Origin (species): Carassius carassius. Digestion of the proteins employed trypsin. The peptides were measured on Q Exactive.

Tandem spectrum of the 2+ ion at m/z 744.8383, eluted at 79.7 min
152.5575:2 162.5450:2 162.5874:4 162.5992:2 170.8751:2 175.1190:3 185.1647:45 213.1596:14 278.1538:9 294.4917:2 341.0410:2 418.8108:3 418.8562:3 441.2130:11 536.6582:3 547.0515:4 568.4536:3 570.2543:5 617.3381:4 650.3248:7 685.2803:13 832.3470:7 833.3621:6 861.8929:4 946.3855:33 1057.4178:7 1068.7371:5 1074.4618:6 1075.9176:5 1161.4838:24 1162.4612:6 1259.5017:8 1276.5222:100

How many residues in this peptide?
12 residues long.

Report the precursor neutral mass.
1487.662 Da, calculated as (m/z − 1.00728) × 2.

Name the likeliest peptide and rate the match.
LVDSQNFDEYMK
Match confidence: very strong

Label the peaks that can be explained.
185.1647 a2 | 213.1596 b2 | 278.1538 y2 | 441.2130 y3 | 570.2543 y4 | 685.2803 y5 | 832.3470 y6 | 946.3855 y7 | 1057.4178 y8-NH3 | 1074.4618 y8 | 1161.4838 y9 | 1259.5017 y10-NH3 | 1276.5222 y10

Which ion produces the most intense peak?
m/z 1276.5222: y10, the last 10 residues (DSQNFDEYMK), charge 1+.

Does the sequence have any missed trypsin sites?
None present.

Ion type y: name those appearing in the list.
y2, y3, y4, y5, y6, y7, y8, y9 and y10.

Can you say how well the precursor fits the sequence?
Using the theoretical m/z of 744.8374, one obtains an error of +1.2 ppm.